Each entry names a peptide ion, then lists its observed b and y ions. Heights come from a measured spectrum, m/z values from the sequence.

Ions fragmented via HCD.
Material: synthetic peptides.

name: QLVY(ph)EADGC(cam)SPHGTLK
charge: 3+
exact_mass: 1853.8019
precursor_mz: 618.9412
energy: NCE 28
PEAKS
m/z 147.11, Int. 421 y1
m/z 242.15, Int. 210 b2
m/z 260.20, Int. 131 y2
m/z 326.69, Int. 92 y6++
m/z 370.21, Int. 92 y7++
m/z 418.27, Int. 237 y4
m/z 478.73, Int. 565 y9++
m/z 536.25, Int. 421 y10++
m/z 555.32, Int. 131 y5
m/z 571.77, Int. 368 y11++
m/z 584.25, Int. 79 b4
m/z 636.29, Int. 368 y12++
m/z 652.38, Int. 842 y6
m/z 739.41, Int. 500 y7
m/z 757.80, Int. 999 y13++
m/z 798.31, Int. 145 b14++
m/z 807.34, Int. 302 y14++
m/z 863.88, Int. 92 y15++
m/z 899.44, Int. 79 y8
m/z 956.46, Int. 342 y9
m/z 1071.49, Int. 237 y10

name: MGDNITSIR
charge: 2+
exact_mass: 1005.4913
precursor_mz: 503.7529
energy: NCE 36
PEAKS
m/z 175.12, Int. 250 y1
m/z 189.07, Int. 150 b2
m/z 288.20, Int. 60 y2
m/z 304.10, Int. 130 b3
m/z 375.24, Int. 260 y3
m/z 418.14, Int. 80 b4
m/z 476.28, Int. 999 y4
m/z 531.22, Int. 30 b5
m/z 589.37, Int. 260 y5
m/z 703.41, Int. 410 y6
m/z 818.44, Int. 260 y7
m/z 875.46, Int. 789 y8

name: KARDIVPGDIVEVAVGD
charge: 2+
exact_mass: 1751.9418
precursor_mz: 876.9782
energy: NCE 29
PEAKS
m/z 191.07, Int. 50 y2
m/z 290.13, Int. 80 y3
m/z 361.17, Int. 50 y4
m/z 460.24, Int. 30 y5
m/z 471.27, Int. 30 b4
m/z 476.76, Int. 100 b9++
m/z 533.31, Int. 220 b10++
m/z 582.84, Int. 280 b11++
m/z 584.35, Int. 60 b5
m/z 589.28, Int. 20 y6
m/z 647.36, Int. 999 b12++
m/z 683.42, Int. 579 b6
m/z 696.90, Int. 699 b13++
m/z 732.41, Int. 979 b14++
m/z 781.95, Int. 360 b15++
m/z 810.46, Int. 70 b16++
m/z 952.52, Int. 120 b9
m/z 1065.61, Int. 80 b10
m/z 1070.54, Int. 70 y11
m/z 1164.67, Int. 100 b11
m/z 1293.72, Int. 120 b12
m/z 1392.78, Int. 50 b13
m/z 1463.82, Int. 20 b14

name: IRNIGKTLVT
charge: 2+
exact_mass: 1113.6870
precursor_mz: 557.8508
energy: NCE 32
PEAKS
m/z 120.07, Int. 100 y1
m/z 219.13, Int. 280 y2
m/z 270.19, Int. 80 b2
m/z 332.22, Int. 30 y3
m/z 341.72, Int. 130 b6++
m/z 384.24, Int. 80 b3
m/z 392.25, Int. 529 b7++
m/z 433.27, Int. 120 y4
m/z 448.79, Int. 719 b8++
m/z 497.32, Int. 370 b4
m/z 498.32, Int. 679 b9++
m/z 554.34, Int. 300 b5
m/z 682.44, Int. 999 b6
m/z 783.48, Int. 340 b7
m/z 896.57, Int. 400 b8
m/z 995.64, Int. 50 b9

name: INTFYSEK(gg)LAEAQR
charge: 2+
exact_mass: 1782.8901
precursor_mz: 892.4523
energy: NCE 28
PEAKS
m/z 175.12, Int. 100 y1
m/z 228.13, Int. 220 b2
m/z 303.18, Int. 100 y2
m/z 329.18, Int. 310 b3
m/z 374.21, Int. 280 y3
m/z 476.25, Int. 70 b4
m/z 503.26, Int. 280 y4
m/z 573.30, Int. 60 y9++
m/z 574.29, Int. 450 y5
m/z 639.31, Int. 70 b5
m/z 654.83, Int. 120 y10++
m/z 687.38, Int. 350 y6
m/z 728.36, Int. 100 y11++
m/z 778.89, Int. 310 y12++
m/z 835.91, Int. 280 y13++
m/z 855.39, Int. 50 b7
m/z 929.52, Int. 310 y7
m/z 1058.56, Int. 300 y8
m/z 1097.53, Int. 70 b8
m/z 1145.59, Int. 999 y9
m/z 1210.61, Int. 80 b9
m/z 1281.65, Int. 60 b10
m/z 1308.65, Int. 699 y10
m/z 1410.69, Int. 40 b11
m/z 1455.72, Int. 200 y11
m/z 1556.77, Int. 130 y12